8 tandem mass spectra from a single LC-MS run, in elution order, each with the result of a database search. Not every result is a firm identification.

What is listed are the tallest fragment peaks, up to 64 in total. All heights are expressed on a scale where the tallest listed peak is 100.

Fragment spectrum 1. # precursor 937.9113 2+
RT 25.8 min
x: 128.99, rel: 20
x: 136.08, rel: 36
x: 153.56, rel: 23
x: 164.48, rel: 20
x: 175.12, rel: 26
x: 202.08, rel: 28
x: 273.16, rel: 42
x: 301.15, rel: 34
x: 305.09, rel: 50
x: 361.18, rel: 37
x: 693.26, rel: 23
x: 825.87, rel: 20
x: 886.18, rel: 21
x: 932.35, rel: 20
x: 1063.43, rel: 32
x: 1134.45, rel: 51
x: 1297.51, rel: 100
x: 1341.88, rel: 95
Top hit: SGGVYLYANQQGC(+57.02)DGER with an M+1 precursor - firm
Formula: C77H116N24O29S
Explained intensity: 63%
Cleavages seen: 8 of 16
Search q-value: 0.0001
Explained peaks: y1 (175.12) | y3 (361.18) | y6 (693.26) | y9 (1063.43) | y10 (1134.45) | y11 (1297.51) | b3 (202.08) | b4 (301.15) | y8-NH3 (932.35) | a4 (273.16) | immonium Y (136.08)

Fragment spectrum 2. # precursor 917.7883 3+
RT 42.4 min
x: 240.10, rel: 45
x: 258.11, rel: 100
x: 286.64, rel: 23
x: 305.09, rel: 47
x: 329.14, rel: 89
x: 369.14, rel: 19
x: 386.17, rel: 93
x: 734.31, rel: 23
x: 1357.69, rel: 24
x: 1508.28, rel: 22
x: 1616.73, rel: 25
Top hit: (+27.99)-TQAGYNAAVAANPHTVNGENIVVEQR - tentative
Explained peaks: y12 (1357.69) | b2 (258.11) | b3 (329.14) | b4 (386.17) | b7 (734.31) | b2-H2O (240.10) | b4-NH3 (369.14)

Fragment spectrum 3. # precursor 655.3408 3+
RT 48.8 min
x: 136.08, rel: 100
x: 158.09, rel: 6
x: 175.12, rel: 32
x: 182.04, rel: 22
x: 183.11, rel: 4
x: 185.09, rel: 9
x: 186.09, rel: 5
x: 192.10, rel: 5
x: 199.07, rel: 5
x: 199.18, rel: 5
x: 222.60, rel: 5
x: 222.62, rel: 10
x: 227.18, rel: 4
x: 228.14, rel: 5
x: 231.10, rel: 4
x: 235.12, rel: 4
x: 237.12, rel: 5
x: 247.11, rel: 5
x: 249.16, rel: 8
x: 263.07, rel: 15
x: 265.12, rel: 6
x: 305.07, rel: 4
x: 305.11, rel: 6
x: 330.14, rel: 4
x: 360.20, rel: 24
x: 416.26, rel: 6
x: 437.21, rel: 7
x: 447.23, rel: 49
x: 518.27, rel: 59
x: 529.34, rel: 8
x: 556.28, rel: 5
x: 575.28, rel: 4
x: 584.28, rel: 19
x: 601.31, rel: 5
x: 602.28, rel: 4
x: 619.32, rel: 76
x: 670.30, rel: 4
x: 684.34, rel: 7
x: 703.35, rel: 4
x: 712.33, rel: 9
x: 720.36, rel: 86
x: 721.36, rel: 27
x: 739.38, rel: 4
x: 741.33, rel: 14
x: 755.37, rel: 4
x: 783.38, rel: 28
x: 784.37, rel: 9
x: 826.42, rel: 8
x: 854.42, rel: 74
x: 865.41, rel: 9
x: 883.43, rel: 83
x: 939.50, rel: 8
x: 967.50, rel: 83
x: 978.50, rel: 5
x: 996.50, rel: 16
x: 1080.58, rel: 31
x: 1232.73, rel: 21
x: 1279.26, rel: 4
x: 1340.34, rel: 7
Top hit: LDAHFQAALLYTTASGQR with an M+1 precursor - firm
Formula: C87H135N25O27
Explained intensity: 78%
Cleavages seen: 13 of 17
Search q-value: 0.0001
Explained peaks: y1 (175.12) | y3 (360.20) | y4 (447.23) | y5 (518.27) | y6 (619.32) | y7 (720.36) | y8 (883.43) | y9 (996.50) | b4 (437.21) | b5 (584.28) | b6 (712.33) | b7 (783.38) | b8 (854.42) | b9 (967.50) | b10 (1080.58) | y1-NH3 (158.09) | y6-H2O (601.31) | y6-NH3 (602.28) | y7-NH3 (703.35) | y8-H2O (865.41) | y9-H2O (978.50) | a8 (826.42) | a9 (939.50) | int. GQ (186.09) | int. LL-CO (199.18) | int. LL (227.18) | int. YT-CO (237.12) | int. YT-H2O (247.11) | int. YT (265.12) | immonium Y (136.08)

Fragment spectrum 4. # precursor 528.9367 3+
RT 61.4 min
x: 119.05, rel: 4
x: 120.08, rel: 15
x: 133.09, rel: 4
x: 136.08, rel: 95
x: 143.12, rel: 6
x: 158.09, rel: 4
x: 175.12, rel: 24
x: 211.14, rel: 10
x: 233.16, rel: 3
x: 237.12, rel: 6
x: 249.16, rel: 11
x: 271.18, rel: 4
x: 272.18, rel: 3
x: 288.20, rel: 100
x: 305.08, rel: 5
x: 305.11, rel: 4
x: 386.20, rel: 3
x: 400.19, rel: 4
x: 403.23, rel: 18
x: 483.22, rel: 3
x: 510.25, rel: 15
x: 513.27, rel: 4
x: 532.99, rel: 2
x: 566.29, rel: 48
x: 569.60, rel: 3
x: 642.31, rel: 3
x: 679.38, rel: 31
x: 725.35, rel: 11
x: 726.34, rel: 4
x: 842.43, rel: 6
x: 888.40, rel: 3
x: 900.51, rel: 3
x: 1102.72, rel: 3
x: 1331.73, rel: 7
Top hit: (+27.99)-KNELETYIYDLR - good
Formula: C71H109N17O24
Mass error: +3.2 ppm
Explained intensity: 76%
Cleavages seen: 10 of 11
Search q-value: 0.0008
Explained peaks: y1 (175.12) | y2 (288.20) | y3 (403.23) | y4 (566.29) | y5 (679.38) | y6 (842.43) | b2²⁺ (136.08) | b3 (400.19) | b4 (513.27) | b5 (642.31) | y1-NH3 (158.09) | y2-NH3 (271.18) | y3-NH3 (386.20) | b6-H2O (725.35)

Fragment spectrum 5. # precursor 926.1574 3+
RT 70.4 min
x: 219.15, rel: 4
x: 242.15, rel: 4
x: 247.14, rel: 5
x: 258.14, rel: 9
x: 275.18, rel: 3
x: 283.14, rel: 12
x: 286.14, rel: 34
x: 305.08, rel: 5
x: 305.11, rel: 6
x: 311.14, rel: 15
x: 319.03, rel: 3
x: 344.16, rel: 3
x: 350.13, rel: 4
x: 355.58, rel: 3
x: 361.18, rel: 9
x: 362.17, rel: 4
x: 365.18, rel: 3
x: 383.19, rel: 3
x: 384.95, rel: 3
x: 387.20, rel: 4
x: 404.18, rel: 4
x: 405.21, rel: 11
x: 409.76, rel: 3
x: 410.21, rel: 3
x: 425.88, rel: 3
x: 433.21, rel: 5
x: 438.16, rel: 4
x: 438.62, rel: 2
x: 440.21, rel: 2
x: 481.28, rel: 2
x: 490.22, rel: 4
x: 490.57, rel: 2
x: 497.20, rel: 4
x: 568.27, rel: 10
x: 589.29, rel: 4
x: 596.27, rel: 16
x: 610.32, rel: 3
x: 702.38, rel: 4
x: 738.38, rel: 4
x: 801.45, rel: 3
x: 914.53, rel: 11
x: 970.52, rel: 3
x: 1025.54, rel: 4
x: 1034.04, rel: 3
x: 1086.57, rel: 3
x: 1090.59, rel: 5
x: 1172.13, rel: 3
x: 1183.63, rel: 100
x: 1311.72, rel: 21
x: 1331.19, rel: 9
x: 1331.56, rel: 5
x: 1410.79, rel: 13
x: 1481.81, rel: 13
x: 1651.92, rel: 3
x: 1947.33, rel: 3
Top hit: ADVFYIQEGTGLAVKPGDLVIVEADR with an M+1 precursor - firm
Formula: C125H199N31O40
Explained intensity: 79%
Cleavages seen: 16 of 25
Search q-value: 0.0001
Explained peaks: y3 (361.18) | y4 (490.22) | y5 (589.29) | y6 (702.38) | y7 (801.45) | y8 (914.53) | y10 (1086.57) | y11 (1183.63) | y12 (1311.72) | y13 (1410.79) | y14 (1481.81) | y16 (1651.92) | y20²⁺ (1034.04) | y21²⁺ (1090.59) | y22²⁺ (1172.13) | b3 (286.14) | b4 (433.21) | b5 (596.27) | y3-NH3 (344.16) | y20-NH3²⁺ (1025.54) | a3 (258.14) | a4 (405.21) | a5 (568.27) | int. VF-CO (219.15) | int. IQ (242.15) | int. VF (247.14) | int. FY-CO (283.14) | int. FY (311.14) | int. DVF (362.17) | int. VFY (410.21)

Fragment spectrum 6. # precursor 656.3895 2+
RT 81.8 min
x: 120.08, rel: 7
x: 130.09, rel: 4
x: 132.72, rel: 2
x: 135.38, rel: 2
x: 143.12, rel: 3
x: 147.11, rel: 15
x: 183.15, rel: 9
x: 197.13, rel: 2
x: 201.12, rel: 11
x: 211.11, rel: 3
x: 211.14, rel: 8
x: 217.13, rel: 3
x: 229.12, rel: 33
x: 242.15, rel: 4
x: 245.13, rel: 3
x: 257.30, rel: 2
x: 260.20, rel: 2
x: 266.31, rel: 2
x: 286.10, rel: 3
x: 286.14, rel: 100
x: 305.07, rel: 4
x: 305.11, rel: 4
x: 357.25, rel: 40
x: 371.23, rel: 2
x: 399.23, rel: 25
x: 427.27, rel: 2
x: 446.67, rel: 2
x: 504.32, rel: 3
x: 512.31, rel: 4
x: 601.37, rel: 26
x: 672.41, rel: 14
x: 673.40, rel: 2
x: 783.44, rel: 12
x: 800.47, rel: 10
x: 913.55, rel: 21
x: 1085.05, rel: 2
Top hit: (+27.99)-TVGLLQAPFPIK - good
Formula: C63H102N14O16
Mass error: +3.5 ppm
Explained intensity: 92%
Cleavages seen: 10 of 11
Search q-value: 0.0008
Explained peaks: y1 (147.11) | y2 (260.20) | y3 (357.25) | y4 (504.32) | y5 (601.37) | y6 (672.41) | y7 (800.47) | y8 (913.55) | b2 (229.12) | b3 (286.14) | b4 (399.23) | b5 (512.31) | y1-NH3 (130.09) | y7-NH3 (783.44) | b2-H2O (211.11) | a2 (201.12) | a4 (371.23) | int. PI-CO (183.15) | int. PI (211.14) | int. PF-CO (217.13) | int. LQ (242.15) | int. PF (245.13) | immonium F (120.08)

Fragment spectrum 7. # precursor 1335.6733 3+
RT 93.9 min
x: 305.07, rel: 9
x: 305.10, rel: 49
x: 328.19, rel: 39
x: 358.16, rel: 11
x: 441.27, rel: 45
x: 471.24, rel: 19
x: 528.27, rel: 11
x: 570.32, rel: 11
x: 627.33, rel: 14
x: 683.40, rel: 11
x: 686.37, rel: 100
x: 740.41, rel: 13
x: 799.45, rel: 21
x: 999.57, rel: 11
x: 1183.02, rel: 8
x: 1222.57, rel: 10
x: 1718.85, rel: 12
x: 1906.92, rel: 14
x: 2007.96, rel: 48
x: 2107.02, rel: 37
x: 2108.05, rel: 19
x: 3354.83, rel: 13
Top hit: ILVDLEGLDWEEAWNIVTSTFGYTNHTVLPEALEK with an M+2 precursor - speculative; else ILVDLEGLDWEEAWN(+0.98)IVTSTFGYTNHTVLPEALEK with an M+1 precursor - speculative; else ILVDLEGLDWEEAWNIVTSTFGYTN(+0.98)HTVLPEALEK with an M+1 precursor - speculative
A deamidated peptide is hard to tell from a heavier isotope of the unmodified one.
Explained peaks (top candidate): y6 (686.37) | y7 (799.45) | y9 (999.57) | y15 (1718.85) | y17 (1906.92) | b4 (441.27) | b6 (683.40) | b7 (740.41) | int. LVD (328.19) | int. DLE (358.16)

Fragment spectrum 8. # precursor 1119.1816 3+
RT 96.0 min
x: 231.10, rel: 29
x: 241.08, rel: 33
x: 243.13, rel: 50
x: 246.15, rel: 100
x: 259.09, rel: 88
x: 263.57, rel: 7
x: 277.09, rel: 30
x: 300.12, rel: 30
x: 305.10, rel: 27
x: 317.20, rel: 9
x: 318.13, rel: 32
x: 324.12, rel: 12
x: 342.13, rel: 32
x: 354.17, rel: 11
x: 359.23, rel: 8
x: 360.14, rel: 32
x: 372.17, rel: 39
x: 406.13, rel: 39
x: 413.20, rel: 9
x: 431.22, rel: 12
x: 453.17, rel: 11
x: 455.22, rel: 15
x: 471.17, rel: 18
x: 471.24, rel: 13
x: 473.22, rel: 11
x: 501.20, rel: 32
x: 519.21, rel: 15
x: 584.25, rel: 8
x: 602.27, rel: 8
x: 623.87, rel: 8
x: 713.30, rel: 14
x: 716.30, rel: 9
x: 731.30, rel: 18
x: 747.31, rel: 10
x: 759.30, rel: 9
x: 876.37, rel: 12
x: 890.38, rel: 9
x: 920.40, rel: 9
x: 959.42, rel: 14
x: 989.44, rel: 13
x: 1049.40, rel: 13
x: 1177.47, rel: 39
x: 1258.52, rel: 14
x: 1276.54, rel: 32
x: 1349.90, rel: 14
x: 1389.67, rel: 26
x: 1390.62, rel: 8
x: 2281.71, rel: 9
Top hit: TSELSTDGEEQVIEEIM(+15.99)EEVLEETEEIVQ with an M+2 precursor - good
Formula: C139H225N31O62S
Explained intensity: 48%
Cleavages seen: 7 of 28
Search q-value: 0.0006
Explained peaks: y2 (246.15) | y3 (359.23) | b3 (318.13) | b4 (431.22) | b9 (920.40) | b11 (1177.47) | b12 (1276.54) | y4-NH3 (471.24) | y8-NH3 (959.42) | b3-H2O (300.12) | b4-H2O (413.20) | b7-H2O (716.30) | b12-H2O (1258.52) | int. EET-H2O (342.13) | int. IEE-H2O (354.17) | int. EET (360.14) | int. IEE (372.17) | int. M(+15.99)EE (406.13) | int. LEET (473.22) | int. EEIM(+15.99) (519.21)

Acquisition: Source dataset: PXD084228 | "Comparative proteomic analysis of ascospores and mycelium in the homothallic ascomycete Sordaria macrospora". Biological source: Sordaria macrospora. Proteins were digested with trypsin. The peptide ions were fragmented by HCD; the mass spectrometer was Q Exactive HF.